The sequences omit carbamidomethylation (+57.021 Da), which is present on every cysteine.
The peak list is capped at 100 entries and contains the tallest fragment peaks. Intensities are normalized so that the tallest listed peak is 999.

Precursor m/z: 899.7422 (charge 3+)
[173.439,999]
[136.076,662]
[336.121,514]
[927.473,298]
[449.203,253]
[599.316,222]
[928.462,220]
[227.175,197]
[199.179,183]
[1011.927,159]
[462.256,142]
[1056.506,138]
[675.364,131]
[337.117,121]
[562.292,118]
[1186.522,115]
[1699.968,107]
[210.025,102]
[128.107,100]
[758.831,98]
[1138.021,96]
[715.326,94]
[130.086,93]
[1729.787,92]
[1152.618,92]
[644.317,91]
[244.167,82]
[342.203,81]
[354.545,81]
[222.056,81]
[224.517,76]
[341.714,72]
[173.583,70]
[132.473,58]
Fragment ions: y4 at 462.26; y5 at 599.32; y9 at 1056.51; y13^2 at 758.83; y17^2 at 1011.93; b3 at 336.12; b4 at 449.20; b5 at 562.29; b6 at 675.36; y1-NH3 at 130.09; internal LL-CO at 199.18; internal LL at 227.18; internal LLD at 342.20; Y immonium at 136.08
What it could be:
  DGYLLLLDYDSDEEEEQAHSEVK, probability 0.90
Modified residues: none
Elemental formula: C116H173N27O47
Monoisotopic mass: 2696.1977 Da
Mass error: +2.6 ppm
Explained intensity: 50%
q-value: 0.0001
Order not fixed by the main ion series: D1-Y3, L7-D10, S11-E14, E15-A18, S20-K23

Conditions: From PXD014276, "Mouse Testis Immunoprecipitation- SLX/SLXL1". The sample originates from Mus musculus. Experimental condition: material: testis lysate; treatment: SLX/SLXL1 antibody immunoprecipitation. Proteolytic enzyme: trypsin. Fragmentation by HCD.